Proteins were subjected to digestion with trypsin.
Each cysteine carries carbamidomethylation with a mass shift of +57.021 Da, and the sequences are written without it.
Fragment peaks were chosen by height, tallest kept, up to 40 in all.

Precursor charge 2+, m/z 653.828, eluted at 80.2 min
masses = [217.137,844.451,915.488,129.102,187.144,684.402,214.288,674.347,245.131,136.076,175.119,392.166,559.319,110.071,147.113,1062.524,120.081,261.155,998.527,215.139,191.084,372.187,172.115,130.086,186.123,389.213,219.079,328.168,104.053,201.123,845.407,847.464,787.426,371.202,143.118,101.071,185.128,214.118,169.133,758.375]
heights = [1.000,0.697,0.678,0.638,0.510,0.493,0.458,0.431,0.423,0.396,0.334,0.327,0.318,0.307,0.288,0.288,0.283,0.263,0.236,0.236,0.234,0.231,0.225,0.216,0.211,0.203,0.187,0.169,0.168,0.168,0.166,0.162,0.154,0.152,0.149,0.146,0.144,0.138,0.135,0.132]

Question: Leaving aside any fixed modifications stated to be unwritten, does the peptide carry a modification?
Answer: Yes, modified as follows: oxidation on M3.

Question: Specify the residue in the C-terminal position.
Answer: K = lysine.

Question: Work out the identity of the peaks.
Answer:
ion	m/z
immonium Q	101.07
immonium M	104.05
y1-H2O	129.10
y1-NH3	130.09
y1	147.11
int. M[+15.9949]A-CO	191.08
a2	217.14
int. M[+15.9949]A	219.08
b2	245.13
y2	261.16
b3-CH4SO	328.17
y3-H2O	371.20
y3-NH3	372.19
y3	389.21
b3	392.17
y5	559.32
y6	674.35
y7	787.43
y8	844.45
y9	915.49
y10-CH4SO	998.53
y10	1062.52

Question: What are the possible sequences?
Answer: MLM[+15.9949]AGLDGIQNK
Assignment confidence: very high
Runners-up: none found